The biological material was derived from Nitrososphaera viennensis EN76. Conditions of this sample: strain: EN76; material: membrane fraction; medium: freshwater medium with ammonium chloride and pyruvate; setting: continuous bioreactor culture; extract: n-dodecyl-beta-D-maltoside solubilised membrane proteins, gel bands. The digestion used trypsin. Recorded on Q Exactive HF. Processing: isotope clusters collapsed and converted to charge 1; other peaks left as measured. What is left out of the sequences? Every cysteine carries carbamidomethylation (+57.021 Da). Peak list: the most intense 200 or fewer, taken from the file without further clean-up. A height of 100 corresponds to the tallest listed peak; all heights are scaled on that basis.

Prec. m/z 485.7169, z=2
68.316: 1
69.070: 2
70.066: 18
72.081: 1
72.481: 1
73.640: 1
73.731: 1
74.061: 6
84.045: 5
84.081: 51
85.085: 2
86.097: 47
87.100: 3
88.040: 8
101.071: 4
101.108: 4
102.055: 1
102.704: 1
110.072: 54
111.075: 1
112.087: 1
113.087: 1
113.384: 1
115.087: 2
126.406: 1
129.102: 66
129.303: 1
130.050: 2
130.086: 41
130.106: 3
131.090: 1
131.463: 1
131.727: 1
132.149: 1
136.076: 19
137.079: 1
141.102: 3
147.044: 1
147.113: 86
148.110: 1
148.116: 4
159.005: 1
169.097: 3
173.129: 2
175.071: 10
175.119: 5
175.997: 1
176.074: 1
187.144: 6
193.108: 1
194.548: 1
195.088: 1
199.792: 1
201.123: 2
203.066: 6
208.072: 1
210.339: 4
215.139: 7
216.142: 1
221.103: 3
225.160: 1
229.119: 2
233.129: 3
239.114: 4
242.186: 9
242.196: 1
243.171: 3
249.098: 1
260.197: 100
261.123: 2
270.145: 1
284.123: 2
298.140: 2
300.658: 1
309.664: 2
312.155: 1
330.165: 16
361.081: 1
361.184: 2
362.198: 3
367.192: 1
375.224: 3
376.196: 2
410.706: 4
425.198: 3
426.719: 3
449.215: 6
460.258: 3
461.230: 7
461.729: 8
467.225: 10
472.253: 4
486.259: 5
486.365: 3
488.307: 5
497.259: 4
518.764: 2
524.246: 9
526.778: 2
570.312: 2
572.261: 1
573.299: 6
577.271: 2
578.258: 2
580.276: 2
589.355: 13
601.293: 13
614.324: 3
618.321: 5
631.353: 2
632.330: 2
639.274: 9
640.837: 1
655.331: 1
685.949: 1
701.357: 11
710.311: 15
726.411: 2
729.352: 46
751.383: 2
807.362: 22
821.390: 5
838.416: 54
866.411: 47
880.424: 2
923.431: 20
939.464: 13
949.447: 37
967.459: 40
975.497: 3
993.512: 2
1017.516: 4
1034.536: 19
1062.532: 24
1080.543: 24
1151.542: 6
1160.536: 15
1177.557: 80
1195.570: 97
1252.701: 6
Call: YPADYADR (highly likely)
Modifications: none | Molecular formula: C43H59N11O15 | Monoisotopic mass: 969.4192 Da | Error: +0.0 ppm | Explained intensity: 8% | Bond coverage: 6 of 7 | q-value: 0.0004 | Protein: Uncharacterized protein (NVIE_016740, A0A060HS03) | Neutral mass: 969.419 Da | Order not shown by the fragments: A6-D7
Fragment matches: 175.119 -> y1; 361.184 -> y3; 524.246 -> y4; 639.274 -> y5; 710.311 -> y6; 807.362 -> y7; 261.123 -> b2; 233.129 -> a2; 70.066 -> P immonium; 88.040 -> D immonium; 112.087 -> R-NH3 immonium; 136.076 -> Y immonium; 137.079 -> Y immonium 13C